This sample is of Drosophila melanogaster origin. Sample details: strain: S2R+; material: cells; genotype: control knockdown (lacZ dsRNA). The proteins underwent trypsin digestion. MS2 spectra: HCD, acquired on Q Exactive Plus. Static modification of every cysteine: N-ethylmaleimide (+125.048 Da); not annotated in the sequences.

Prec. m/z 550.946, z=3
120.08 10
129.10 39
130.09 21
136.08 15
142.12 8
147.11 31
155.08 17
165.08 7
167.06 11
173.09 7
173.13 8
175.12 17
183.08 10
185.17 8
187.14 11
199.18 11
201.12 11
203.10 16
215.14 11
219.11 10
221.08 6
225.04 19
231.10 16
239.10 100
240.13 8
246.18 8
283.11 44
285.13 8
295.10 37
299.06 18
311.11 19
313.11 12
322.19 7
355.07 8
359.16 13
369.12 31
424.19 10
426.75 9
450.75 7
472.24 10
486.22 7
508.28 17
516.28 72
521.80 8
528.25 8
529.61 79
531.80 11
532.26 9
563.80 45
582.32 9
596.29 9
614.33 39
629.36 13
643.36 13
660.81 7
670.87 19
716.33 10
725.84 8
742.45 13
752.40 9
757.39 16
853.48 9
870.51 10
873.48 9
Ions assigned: 529.61 precursor-CH4SO^3, 563.80 y9^2, 283.11 a2, 129.10 y1-H2O, 614.33 y10^2, 147.11 y1, 130.09 y1-NH3, 670.87 y11^2, 311.11 b2, 136.08 immonium Y, 643.36 y5, 531.80 y9-CH4SO^2, 424.19 b3, 582.32 y10-CH4SO^2, 752.40 y12^2, 246.18 y2, 322.19 y5^2, 450.75 y7^2
Ranked matches:
  M[Oxidation]YLTPEEKHM[Oxidation]LVK, probability 99%
Monoisotopic mass: 1649.8157 Da | Cleavages seen: 8 of 12 | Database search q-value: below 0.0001 | Observed mass: 1649.816 Da